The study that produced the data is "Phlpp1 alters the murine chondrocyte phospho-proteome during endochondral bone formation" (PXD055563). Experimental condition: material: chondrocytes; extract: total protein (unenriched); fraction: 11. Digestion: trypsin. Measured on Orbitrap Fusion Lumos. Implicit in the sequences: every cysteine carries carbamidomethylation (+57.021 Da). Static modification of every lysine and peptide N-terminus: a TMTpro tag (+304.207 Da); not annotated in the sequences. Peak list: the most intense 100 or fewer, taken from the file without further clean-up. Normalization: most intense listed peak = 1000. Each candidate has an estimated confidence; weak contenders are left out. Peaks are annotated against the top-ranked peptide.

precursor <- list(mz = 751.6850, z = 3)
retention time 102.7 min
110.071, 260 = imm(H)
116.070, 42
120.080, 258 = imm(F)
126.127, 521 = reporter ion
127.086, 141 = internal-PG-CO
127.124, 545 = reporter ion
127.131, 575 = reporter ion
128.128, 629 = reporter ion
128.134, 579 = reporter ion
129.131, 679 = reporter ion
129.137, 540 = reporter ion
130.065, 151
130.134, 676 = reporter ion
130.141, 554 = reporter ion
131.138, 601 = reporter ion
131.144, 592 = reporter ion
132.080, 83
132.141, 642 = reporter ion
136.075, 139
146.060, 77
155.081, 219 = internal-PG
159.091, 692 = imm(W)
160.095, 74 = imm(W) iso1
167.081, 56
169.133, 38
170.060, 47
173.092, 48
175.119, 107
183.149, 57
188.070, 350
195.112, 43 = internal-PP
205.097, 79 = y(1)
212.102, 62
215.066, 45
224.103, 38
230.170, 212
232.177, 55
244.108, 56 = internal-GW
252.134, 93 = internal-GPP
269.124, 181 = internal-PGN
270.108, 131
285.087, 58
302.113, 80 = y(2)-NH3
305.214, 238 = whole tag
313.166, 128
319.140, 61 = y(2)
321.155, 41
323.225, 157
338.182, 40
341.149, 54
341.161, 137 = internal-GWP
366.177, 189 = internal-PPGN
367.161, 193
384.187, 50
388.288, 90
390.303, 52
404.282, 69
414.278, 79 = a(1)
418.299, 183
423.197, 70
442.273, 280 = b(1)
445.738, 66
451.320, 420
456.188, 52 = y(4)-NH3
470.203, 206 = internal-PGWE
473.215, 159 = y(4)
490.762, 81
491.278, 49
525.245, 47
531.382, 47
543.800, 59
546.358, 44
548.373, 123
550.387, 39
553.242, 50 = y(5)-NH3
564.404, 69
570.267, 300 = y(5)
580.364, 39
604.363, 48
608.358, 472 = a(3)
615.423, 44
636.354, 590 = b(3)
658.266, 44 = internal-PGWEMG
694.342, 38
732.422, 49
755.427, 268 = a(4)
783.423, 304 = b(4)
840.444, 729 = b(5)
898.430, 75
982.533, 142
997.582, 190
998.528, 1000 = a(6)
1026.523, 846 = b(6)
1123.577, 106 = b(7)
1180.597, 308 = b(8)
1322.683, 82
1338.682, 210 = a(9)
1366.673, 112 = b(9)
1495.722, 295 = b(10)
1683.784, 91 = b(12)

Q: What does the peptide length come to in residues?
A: 17 amino acid residues.

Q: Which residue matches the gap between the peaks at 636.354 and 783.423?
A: Difference 147.069, in line with phenylalanine (F) (residue mass 147.068).

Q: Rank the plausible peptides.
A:
- HGHFGWPGWEMGPPGNW: 99%